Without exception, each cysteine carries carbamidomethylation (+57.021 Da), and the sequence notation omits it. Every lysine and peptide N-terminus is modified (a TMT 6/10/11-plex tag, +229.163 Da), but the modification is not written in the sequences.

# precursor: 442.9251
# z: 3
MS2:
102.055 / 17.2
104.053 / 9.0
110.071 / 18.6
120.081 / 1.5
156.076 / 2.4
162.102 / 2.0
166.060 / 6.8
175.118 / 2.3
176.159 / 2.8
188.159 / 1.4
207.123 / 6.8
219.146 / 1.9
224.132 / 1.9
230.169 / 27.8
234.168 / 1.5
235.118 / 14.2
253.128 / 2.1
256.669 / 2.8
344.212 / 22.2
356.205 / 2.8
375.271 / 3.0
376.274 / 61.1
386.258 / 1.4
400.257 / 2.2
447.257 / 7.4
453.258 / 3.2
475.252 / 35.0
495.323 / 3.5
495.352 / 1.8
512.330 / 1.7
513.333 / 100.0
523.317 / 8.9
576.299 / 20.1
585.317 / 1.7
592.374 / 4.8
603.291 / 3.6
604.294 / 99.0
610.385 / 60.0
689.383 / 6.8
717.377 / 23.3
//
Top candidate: NMEIPHK
Reliability: 99%
Close rivals: none found
Chemical formula: C53[13C]8H101N13[15N]2O15S; Calculated mass: 1325.7531 Da; Mass error: +0.3 ppm; Matched intensity: 90%; Backbone bonds with an ion: 6 of 6; Source protein: protein-serine/threonine phosphatase (NEMVEDRAFT_v1g231431, A7T4G2); Taxon: Nematostella vectensis; Precursor neutral mass: 1325.753 Da
Assigned peaks:
102.055,imm. E
104.053,imm. M
110.071,imm. H
207.123,internal PH-CO
230.169,whole tag
235.118,internal PH
344.212,b1
376.274,y1
447.257,a2
475.252,b2
495.323,y2-H2O
513.333,y2
576.299,a3
592.374,y3-H2O
604.294,b3
610.385,y3
689.383,a4
717.377,b4

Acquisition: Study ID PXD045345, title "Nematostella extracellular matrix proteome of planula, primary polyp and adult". Organism of origin: Nematostella vectensis. Recorded for this sample: material: decellularized mesoglea (extracellular matrix). Digestion enzyme: trypsin. Note that the instrument was Q Exactive.